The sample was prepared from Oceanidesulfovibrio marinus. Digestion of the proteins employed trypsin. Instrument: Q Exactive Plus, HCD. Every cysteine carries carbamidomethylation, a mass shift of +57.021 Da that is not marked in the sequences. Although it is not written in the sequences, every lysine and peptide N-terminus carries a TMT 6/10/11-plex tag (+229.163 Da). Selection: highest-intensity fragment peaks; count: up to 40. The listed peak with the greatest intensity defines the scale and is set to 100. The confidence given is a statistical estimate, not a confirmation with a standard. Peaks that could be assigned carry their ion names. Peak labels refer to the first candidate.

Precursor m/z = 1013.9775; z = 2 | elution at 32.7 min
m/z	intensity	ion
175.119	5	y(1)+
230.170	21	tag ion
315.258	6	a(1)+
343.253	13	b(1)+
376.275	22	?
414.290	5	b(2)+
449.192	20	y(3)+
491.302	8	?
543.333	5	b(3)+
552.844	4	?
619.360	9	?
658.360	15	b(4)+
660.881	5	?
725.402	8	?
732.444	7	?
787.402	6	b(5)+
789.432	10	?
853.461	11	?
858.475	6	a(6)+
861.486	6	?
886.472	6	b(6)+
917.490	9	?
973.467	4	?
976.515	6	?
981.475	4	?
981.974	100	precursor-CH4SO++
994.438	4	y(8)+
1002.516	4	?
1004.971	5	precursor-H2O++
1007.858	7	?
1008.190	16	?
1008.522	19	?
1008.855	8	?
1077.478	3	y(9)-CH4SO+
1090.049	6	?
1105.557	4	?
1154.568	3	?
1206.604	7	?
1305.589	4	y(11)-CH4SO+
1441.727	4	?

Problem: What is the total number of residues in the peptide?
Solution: It has 15 residues.

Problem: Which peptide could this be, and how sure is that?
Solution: LAEDEVM[Oxidation]GPYLDNCR - secure, 99%
Apparently also in the isolation window: IEKFQSEEQQQTEDELQDK/3 at m/z 1013.86, with y(1)+ 376.275, y(2)+ 491.302, y(3)+ 619.360, y(4)+ 732.444, y(5)+ 861.486, y(6)+ 976.515, y(7)+ 1105.557, y(8)+ 1206.604